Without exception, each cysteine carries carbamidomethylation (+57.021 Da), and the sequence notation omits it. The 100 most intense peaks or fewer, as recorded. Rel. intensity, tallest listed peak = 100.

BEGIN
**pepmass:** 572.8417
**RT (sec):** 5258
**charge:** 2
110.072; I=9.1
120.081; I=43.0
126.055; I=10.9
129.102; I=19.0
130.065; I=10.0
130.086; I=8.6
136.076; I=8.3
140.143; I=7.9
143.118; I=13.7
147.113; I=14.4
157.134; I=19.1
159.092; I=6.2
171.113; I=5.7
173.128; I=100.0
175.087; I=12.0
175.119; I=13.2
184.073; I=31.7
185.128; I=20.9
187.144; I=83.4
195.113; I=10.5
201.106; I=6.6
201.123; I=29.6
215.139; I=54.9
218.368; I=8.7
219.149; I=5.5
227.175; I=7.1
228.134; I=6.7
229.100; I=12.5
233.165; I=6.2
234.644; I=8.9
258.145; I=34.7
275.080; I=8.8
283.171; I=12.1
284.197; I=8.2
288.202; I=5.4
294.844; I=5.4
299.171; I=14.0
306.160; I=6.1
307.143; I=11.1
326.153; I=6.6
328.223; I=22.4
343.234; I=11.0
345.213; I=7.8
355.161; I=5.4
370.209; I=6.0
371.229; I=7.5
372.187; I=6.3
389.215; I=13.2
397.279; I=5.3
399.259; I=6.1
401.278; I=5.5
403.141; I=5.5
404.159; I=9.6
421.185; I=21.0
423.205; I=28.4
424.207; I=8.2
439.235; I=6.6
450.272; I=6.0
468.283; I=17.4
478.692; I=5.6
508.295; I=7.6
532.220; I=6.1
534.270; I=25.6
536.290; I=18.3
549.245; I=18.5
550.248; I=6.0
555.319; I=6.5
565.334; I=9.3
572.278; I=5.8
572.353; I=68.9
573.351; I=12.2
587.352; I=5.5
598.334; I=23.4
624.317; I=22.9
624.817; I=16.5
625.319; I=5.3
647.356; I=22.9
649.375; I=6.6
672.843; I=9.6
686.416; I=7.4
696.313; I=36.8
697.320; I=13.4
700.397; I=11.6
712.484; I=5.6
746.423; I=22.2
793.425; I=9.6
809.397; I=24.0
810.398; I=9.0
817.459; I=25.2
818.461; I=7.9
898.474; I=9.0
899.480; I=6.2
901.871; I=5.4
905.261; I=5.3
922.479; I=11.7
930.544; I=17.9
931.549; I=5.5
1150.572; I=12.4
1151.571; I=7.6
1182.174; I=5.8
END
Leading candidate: TLLAVILNCK
Confidence: almost certain
Modified residues: only the fixed ones | Chemical formula: C51H93N13O14S | Monoisotopic mass: 1143.6686 Da | Backbone bonds with an ion: 8 of 9 | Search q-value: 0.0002 | From protein: Nucleus protein (A0A0F7SQJ2) | Measured neutral mass: 1143.669 Da
Labelled peaks:
ion	m/z
y1-H2O	129.102
y1-NH3	130.086
y1	147.113
a2	187.144
b2	215.139
int(LAV)	284.197
y2	307.143
b3	328.223
int(LLAV)	397.279
b4	399.259
y3-NH3	404.159
y3	421.185
y4	534.270
y5	647.356
y6	746.423
y7	817.459
y7 M+1	818.461
y8	930.544
y8 M+1	931.549

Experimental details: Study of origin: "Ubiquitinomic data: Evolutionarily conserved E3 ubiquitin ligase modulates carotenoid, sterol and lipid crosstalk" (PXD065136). Species: Phaffia rhodozyma. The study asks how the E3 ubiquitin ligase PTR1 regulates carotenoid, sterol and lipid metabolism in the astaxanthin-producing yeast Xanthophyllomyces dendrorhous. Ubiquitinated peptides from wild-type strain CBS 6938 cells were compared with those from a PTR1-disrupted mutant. Enzymatic digestion was performed using trypsin. The mass spectrometer used was Q Exactive HF-X, with HCD as the fragmentation method.